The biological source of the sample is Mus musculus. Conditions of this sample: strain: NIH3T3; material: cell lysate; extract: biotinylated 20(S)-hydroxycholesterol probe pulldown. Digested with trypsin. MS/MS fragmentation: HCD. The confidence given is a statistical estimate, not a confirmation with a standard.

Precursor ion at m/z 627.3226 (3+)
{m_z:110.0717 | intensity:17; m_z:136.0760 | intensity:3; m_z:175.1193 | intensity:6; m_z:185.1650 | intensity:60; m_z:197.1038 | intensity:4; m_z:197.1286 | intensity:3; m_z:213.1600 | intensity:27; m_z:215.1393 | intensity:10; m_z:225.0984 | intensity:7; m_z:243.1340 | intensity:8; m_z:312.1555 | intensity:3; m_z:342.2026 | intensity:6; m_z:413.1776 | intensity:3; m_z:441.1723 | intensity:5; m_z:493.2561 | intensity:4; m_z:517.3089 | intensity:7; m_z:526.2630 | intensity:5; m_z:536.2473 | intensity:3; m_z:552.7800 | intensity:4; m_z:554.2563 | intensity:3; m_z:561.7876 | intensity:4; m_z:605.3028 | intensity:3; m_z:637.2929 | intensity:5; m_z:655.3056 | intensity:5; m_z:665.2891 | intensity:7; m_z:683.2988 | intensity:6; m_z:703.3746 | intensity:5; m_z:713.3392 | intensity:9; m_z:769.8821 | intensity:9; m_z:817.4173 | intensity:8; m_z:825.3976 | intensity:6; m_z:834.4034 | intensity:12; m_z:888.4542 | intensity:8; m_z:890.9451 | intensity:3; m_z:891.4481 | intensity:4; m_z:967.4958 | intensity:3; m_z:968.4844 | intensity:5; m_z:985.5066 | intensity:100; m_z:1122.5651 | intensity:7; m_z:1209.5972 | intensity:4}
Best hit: VLELSESHPANGEQTIR
Reliability: firm
Molecular formula: C79H130N24O29; Error: +1.3 ppm; Matched intensity: 89%; Species: Mus musculus; Precursor neutral mass: 1878.946 Da; Order not fixed by the main ion series: S5-E6, G12-E13, Q14-I16
Fragment ions:
110.0717 Imm-H
175.1193 y1
185.1650 a2
197.1038 internal SH-CO
197.1286 internal TI-H2O
213.1600 b2
215.1393 internal TI
225.0984 internal SH
243.1340 internal LE
342.2026 b3
441.1723 internal SESH
493.2561 y9++
517.3089 y4
552.7800 y10-H2O++
561.7876 y10++
605.3028 y11++
703.3746 y6
713.3392 y13++
769.8821 y14++
817.4173 y7
825.3976 y15-H2O++
834.4034 y15++
888.4542 y8
890.9451 y16++
891.4481 y16++ isotope
967.4958 y9-H2O
968.4844 y9-NH3
985.5066 y9
1122.5651 y10
1209.5972 y11